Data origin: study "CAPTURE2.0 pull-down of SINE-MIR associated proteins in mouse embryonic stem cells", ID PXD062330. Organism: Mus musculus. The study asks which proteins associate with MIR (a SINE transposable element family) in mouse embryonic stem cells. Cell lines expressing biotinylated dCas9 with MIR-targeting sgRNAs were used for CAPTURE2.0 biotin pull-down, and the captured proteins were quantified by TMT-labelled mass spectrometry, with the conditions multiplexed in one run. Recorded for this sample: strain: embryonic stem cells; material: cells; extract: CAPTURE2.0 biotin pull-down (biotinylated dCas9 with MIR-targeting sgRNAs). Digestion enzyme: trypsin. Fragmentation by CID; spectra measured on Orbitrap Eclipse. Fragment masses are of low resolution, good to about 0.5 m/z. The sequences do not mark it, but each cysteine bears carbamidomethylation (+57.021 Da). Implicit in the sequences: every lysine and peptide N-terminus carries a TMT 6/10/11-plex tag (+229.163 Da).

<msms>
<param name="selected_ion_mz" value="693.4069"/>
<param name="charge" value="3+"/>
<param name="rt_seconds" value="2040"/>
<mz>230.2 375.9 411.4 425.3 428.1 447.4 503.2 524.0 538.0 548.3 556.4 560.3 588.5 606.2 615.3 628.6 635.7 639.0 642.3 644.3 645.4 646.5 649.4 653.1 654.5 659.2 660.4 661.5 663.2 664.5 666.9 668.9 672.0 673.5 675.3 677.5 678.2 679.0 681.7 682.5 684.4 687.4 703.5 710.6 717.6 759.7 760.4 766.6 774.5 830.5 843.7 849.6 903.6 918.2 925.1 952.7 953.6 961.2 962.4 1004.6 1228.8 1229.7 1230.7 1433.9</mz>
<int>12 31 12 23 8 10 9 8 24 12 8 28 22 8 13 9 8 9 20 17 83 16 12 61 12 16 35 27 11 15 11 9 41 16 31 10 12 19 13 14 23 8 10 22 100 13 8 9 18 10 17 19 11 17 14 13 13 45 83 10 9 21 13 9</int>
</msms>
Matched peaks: y2 447.4 | y3 548.3 | y4 645.4 | y5 774.5 | y6 903.6 | y7 1004.6 | y7 2+ 503.2 | y9 1229.7 | y9 2+ 615.3 | y11 2+ 843.7 | b2 2+ 375.9 | b3 849.6 | b3 2+ 425.3 | b5 2+ 538.0 | b6 2+ 588.5 | b7 2+ 653.1 | b8 1433.9 | b8 2+ 717.6 | parent-H2O 3+ 687.4 | y4 iso1 646.5 | y9 iso1 1230.7
Proposed peptide: YKVPQTEEPTAK [99%]
PTMs: only the fixed ones; Precursor error: -1.9 ppm; Organism: Mus musculus; Precursor neutral mass: 2077.199 Da